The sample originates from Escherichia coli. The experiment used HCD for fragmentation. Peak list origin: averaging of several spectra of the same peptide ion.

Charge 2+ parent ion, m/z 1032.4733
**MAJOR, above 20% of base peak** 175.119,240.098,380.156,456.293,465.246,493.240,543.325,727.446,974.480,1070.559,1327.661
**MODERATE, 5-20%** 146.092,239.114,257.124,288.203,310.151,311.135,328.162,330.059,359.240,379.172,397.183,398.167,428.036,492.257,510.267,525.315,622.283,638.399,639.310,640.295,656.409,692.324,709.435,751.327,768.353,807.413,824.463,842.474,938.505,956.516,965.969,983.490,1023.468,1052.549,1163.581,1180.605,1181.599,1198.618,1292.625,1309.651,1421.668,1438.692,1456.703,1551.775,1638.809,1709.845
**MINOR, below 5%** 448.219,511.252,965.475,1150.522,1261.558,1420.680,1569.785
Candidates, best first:
  QQAS[Phospho]LEEQNNDALSPAIR 75%
  QQASLEEQNNDALS[Phospho]PAIR 25%
Explained peaks for the leading candidate:
456.293	y4
543.325	y5
240.098	b2-NH3
175.119	y1
1327.661	y12
727.446	y7
1070.559	y10
1709.845	y16-H3PO4
1456.703	y13
311.135	b3-NH3
257.124	b2
709.435	y7-H2O
1198.618	y11
1309.651	y12-H2O
1438.692	y13-H2O
239.114	b2-H2O
1638.809	y15-H3PO4
656.409	y6
525.315	y5-H2O
310.151	b3-H2O
1181.599	y11-NH3
1052.549	y10-H2O
328.162	b3
956.516	y9
638.399	y6-H2O
288.203	y2
1180.605	y11-H2O
824.463	y8-H2O
842.474	y8
938.505	y9-H2O
397.183	b4-H3PO4
510.267	b5-H3PO4
983.490	prec-H3PO4++
1023.468	prec-H2O++
639.310	b6-H3PO4
359.240	y3
1551.775	y14-H2O
768.353	b7-H3PO4
1569.785	y14